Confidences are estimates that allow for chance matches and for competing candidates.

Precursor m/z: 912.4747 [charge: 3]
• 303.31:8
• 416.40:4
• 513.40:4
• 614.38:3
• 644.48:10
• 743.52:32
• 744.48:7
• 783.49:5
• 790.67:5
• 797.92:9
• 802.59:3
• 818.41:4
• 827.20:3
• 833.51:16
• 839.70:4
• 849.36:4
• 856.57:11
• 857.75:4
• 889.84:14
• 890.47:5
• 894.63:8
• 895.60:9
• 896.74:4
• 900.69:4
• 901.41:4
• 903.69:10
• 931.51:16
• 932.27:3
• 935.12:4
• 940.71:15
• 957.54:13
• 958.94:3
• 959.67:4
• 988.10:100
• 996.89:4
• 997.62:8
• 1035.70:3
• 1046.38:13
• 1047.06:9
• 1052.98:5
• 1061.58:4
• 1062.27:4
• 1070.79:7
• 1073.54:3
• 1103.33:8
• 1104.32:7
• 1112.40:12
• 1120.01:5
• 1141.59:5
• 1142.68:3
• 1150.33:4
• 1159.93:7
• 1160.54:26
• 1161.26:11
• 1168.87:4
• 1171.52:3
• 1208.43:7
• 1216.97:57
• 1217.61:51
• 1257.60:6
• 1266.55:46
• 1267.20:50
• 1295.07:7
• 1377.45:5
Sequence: DGNIITGM[+15.9949]GPGAAM[+15.9949]EFALTIVDLLVGK, secure, 98%
Modified residues: oxidation on M8 and oxidation on M14 | Elemental formula: C120H199N29O39S2 | Cleavages seen: 14 of 26 | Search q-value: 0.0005 | Observed mass: 2734.402 Da
Fragment assignments:
303.31,y3
416.40,y4
513.40,b5
614.38,b6
644.48,y6
743.52,y7
744.48,y7 M+1
797.92,b16++
818.41,b8
833.51,b17++
856.57,y8
857.75,y8 M+1
889.84,b18++
931.51,y18++ or b19-H2O++
940.71,b19++ or y9-NH3
957.54,y9
959.67,y19++
988.10,b20-H2O++
1046.38,b21++
1061.58,y21++
1070.79,y10
1103.33,y22-H2O++
1112.40,y22++
1160.54,b23++
1168.87,y23++
1171.52,b13
1216.97,b24++
1266.55,b25++

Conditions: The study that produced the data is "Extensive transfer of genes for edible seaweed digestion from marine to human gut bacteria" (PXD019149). The sample under study is from Bacteroides thetaiotaomicron. Cells harvested in mid-exponential phase; soluble proteome by sonication, then SDS-PAGE with 10 gel slices and trypsin digestion; nano-UPLC C18 reversed-phase on LTQ-Orbitrap. The digesting enzyme was trypsin. Setup: LTQ Orbitrap Classic, CID. Fragment tolerance: 0.5 m/z.